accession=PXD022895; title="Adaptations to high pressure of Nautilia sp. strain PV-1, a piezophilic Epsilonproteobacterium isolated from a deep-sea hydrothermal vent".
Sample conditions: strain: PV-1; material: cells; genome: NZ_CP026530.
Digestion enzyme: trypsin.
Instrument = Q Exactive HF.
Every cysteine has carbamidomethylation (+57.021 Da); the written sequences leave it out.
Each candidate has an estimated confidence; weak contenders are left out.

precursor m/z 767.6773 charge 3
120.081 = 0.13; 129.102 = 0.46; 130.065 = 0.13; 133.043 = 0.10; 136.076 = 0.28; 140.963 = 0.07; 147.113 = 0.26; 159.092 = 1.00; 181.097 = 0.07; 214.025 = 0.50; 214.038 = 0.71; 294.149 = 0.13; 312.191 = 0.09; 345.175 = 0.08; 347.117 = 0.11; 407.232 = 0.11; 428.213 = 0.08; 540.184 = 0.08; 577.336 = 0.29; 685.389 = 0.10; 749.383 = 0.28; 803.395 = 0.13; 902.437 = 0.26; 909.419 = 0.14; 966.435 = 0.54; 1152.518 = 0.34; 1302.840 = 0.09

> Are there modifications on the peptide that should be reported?
Yes, report oxidation on M4 and oxidation on M18.

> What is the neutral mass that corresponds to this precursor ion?
2300.010 Da, calculated as (m/z − 1.00728) × 3.

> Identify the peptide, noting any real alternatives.
TDKM[Oxidation]PTLWCWGCGDGIIM[Oxidation]K, 99%

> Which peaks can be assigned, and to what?
W immonium 159.09; y9 966.44; y1-H2O 129.10; y10 1152.52; y5 577.34; y7 749.38; y9-CH4SO 902.44; y1 147.11; y8 909.42; y2 294.15; b7 803.40; int WC 347.12; y3 407.23; C(cam) immonium 133.04; y7-CH4SO 685.39; int PTL 312.19; b3 345.18; b4-CH4SO 428.21